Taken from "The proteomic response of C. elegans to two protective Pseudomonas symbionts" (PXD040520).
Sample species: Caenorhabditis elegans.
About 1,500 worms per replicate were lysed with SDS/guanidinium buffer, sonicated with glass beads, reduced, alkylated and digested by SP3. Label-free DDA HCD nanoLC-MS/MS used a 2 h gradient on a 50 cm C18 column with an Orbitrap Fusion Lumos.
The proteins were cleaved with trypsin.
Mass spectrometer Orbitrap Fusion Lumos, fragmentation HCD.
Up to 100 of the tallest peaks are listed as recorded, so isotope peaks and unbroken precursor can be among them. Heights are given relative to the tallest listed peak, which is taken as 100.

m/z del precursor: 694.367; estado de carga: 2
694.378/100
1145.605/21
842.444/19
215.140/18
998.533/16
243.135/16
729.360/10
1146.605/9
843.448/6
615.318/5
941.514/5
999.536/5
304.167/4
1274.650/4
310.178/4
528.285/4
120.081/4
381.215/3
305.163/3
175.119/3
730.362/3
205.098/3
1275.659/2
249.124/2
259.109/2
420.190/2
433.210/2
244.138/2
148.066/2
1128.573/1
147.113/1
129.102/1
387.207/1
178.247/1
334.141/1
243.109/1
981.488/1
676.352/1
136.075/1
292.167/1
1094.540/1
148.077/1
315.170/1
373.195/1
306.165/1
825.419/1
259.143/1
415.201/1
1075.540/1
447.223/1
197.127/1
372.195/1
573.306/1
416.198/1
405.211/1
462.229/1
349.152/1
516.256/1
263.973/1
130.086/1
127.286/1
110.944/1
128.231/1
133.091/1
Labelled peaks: y1 +K (147.113), y2 +Y (310.178), y3 +A (381.215), y4 +F (528.285), y5 +S (615.318), y6 +N (729.360), y7 +L (842.444), y8 +V (941.514), y9 +G (998.533), y10 +F (1145.605), y10²⁺ (573.306), y11 +E (1274.650), b2 +IE (243.135), b4 +FG (447.223), y1-H2O (129.102), y1-NH3 (130.086), y2-H2O (292.167), y7-NH3 (825.419), y10-NH3 (1128.573), b3-H2O (372.195), a2 (215.140), int. FG (205.098), int. FGV (304.167), int. LNS (315.170), int. EFG (334.141), int. NSF (349.152), int. NSFA (420.190), int. EFGV (433.210), Imm-F (120.081), Imm-Y (136.075), b2 M+1 (244.138), y6 M+1 (730.362), y7 M+1 (843.448), y9 M+1 (999.536), y10 M+1 (1146.605), y11 M+1 (1275.659)
Shortlist:
1. IEFGVLNSFAYK (prob. 0.99)
Monoisotopic mass: 1386.7184 Da
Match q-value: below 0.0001
Precursor neutral mass: 1386.719 Da